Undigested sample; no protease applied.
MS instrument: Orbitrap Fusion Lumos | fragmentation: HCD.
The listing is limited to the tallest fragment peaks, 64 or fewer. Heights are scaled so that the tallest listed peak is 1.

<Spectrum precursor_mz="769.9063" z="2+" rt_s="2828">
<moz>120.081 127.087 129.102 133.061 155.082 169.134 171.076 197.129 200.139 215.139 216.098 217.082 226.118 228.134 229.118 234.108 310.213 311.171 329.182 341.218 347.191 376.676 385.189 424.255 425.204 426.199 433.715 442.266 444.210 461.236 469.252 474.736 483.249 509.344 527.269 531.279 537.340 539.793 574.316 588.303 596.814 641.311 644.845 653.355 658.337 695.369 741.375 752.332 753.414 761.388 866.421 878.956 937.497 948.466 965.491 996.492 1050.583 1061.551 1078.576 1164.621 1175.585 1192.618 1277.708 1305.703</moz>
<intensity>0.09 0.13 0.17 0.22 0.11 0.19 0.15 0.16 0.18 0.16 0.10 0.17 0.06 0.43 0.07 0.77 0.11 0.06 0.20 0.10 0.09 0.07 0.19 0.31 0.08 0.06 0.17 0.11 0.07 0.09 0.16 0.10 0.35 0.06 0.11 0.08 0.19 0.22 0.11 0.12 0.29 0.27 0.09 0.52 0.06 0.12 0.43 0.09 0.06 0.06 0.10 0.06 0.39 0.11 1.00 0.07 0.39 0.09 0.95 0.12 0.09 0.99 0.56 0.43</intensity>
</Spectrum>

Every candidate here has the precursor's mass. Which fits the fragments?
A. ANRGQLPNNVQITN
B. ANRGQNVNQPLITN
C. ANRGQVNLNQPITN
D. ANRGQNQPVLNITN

Answer: D
Matched fragment ions of the b and y series: 11 for A, 9 for B, 8 for C and 18 for D.

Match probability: 99%
Explained peaks: y1 = 133.06; int(PV-CO) = 169.13; int(PV) = 197.13; int(LN-CO) = 200.14; int(IT) = 215.14; y2-H2O = 216.10; y2-NH3 = 217.08; int(QP) = 226.12; int(LN) = 228.13; y2 = 234.11; int(PVL) = 310.21; y3-H2O = 329.18; int(LNI) = 341.22; y3 = 347.19; b7-NH3^2 = 376.68; b7^2 = 385.19; int(PVLN) = 424.26; b8-NH3^2 = 425.20; b8^2 = 433.72; int(LNIT) = 442.27; y4-NH3 = 444.21; y4 = 461.24; b9-NH3^2 = 474.74; b9^2 = 483.25; b5 = 527.27; b10-NH3^2 = 531.28; int(PVLNI) = 537.34; b10^2 = 539.79; y5 = 574.32; b11-NH3^2 = 588.30; b11^2 = 596.81; b6 = 641.31; b12-NH3^2 = 644.85; b12^2 = 653.36; b13-NH3^2 = 695.37; y7-NH3 = 753.41; precursor-NH3^2 = 761.39; b8 = 866.42; a9 = 937.50; b9-NH3 = 948.47; b9 = 965.49; a10 = 1050.58; b10-NH3 = 1061.55; b10 = 1078.58; a11 = 1164.62; b11-NH3 = 1175.59; b11 = 1192.62; a12 = 1277.71; b12 = 1305.70